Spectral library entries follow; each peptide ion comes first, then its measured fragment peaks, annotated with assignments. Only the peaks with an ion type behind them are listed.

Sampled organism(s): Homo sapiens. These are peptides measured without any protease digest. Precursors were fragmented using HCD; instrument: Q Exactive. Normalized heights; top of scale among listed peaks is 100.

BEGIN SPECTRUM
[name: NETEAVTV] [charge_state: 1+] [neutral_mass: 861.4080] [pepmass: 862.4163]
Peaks
201.087[6%] (EA internal)
201.123[5%] (y2-H2O)
213.087[6%] (ET-H2O internal)
216.098[9%] (a2)
219.134[13%] (y2)
231.097[13%] (ET internal)
244.093[64%] (b2)
272.160[5%] (AVT internal)
284.124[6%] (TEA-H2O internal)
300.156[6%] (EAV internal)
302.134[55%] (TEA internal)
345.140[27%] (b3)
371.228[4%] (y4-H2O)
401.202[20%] (TEAV internal)
431.177[6%] (ETEA internal)
456.172[38%] (b4-H2O)
457.156[7%] (b4-NH3)
474.183[36%] (b4)
517.225[13%] (a5)
527.209[40%] (b5-H2O)
528.190[26%] (b5-NH3)
545.219[100%] (b5)
616.293[13%] (a6)
626.277[25%] (b6-H2O)
627.261[16%] (b6-NH3)
644.288[43%] (b6)
727.325[11%] (b7-H2O)
728.310[5%] (b7-NH3)
745.334[13%] (b7)
844.403[6%] (precursor-H2O)
END SPECTRUM
Confidence: near certain

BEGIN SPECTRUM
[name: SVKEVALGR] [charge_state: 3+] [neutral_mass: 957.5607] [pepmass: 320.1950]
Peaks
102.055[6%] (imm(E))
112.087[10%] (imm(R-NH3))
157.108[4%] (y1-H2O)
157.133[9%] (AL-CO internal)
158.092[13%] (y1-NH3)
159.112[60%] (a2)
173.115[7%] (y3 2+)
175.119[34%] (y1)
185.128[6%] (AL internal)
187.107[14%] (b2)
215.114[15%] (y2-NH3)
232.140[80%] (y2)
240.134[8%] (KE-H2O internal)
258.145[5%] (KE internal)
258.162[35%] (y7 3+)
315.201[6%] (b3)
328.197[8%] (y3-NH3)
345.224[100%] (y3)
357.213[12%] (VKE internal)
378.221[4%] (y7-NH3 2+)
386.736[11%] (y7 2+)
416.262[43%] (y4)
426.233[9%] (b4-H2O)
428.250[13%] (KEVA internal)
444.245[35%] (b4)
515.326[13%] (y5)
525.303[6%] (b5-H2O)
543.312[23%] (b5)
614.348[7%] (b6)
644.370[14%] (y6)
END SPECTRUM
Confidence: near certain

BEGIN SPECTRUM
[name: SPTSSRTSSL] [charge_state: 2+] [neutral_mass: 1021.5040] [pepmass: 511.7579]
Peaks
132.102[12%] (y1)
157.097[52%] (a2)
161.092[2%] (TS-CO internal)
171.113[7%] (PT-CO internal)
175.071[2%] (SS internal)
185.092[36%] (b2)
189.087[3%] (TS internal)
199.108[7%] (PT internal)
201.123[2%] (y2-H2O)
219.134[10%] (y2)
268.129[4%] (b3-H2O)
286.139[6%] (b3)
355.161[2%] (b4-H2O)
359.180[2%] (b7 2+)
393.691[3%] (b8-H2O 2+)
402.696[5%] (b8 2+)
410.711[6%] (y8-H2O 2+)
419.717[2%] (y8 2+)
437.205[4%] (b9-H2O 2+)
446.209[3%] (b9 2+)
459.238[6%] (y9-H2O 2+)
468.243[58%] (y9 2+)
502.753[15%] (precursor-H2O 2+)
563.314[3%] (y5)
616.303[2%] (b6)
650.346[22%] (y6)
717.356[3%] (b7)
719.368[4%] (y7-H2O)
737.378[66%] (y7)
776.391[2%] (a8)
804.384[7%] (b8)
820.416[10%] (y8-H2O)
838.425[100%] (y8)
873.405[2%] (b9-H2O)
891.416[7%] (b9)
935.478[5%] (y9)
END SPECTRUM
Confidence: near certain

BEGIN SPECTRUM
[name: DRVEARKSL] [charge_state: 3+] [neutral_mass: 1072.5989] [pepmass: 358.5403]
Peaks
132.102[43%] (y1)
201.123[10%] (y2-H2O)
219.134[11%] (y2)
255.109[18%] (b2-NH3)
272.135[17%] (b2)
287.687[60%] (y5 2+)
320.198[22%] (y8 3+)
343.204[100%] (a3)
352.536[15%] (precursor-H2O 3+)
352.867[17%] (precursor-NH3 3+)
353.196[6%] (b3-H2O)
356.240[7%] (ARK internal)
364.196[14%] (b6 2+)
371.203[10%] (b3)
385.219[5%] (RVE internal)
428.243[71%] (b7 2+)
462.753[31%] (b8-H2O 2+)
471.758[32%] (b8 2+)
472.253[44%] (a4)
500.246[52%] (b4)
END SPECTRUM
Confidence: near certain

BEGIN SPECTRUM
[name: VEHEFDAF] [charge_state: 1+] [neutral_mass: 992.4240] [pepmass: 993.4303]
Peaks
110.071[45%] (imm(H))
239.113[8%] (EH-CO internal)
249.097[10%] (EH-H2O internal)
267.108[57%] (EH internal)
366.177[84%] (b3)
378.139[4%] (EHE-H2O internal)
396.151[7%] (EHE internal)
414.177[10%] (HEF internal)
467.224[21%] (a4)
477.205[3%] (b4-H2O)
495.219[100%] (b4)
529.203[33%] (HEFD internal)
543.220[5%] (EHEF internal)
614.295[14%] (a5)
642.287[38%] (b5)
739.307[5%] (b6-H2O)
747.309[9%] (y6-H2O)
757.315[77%] (b6)
765.319[51%] (y6)
800.356[14%] (a7)
810.344[7%] (b7-H2O)
828.348[55%] (b7)
894.364[7%] (y7)
END SPECTRUM
Confidence: near certain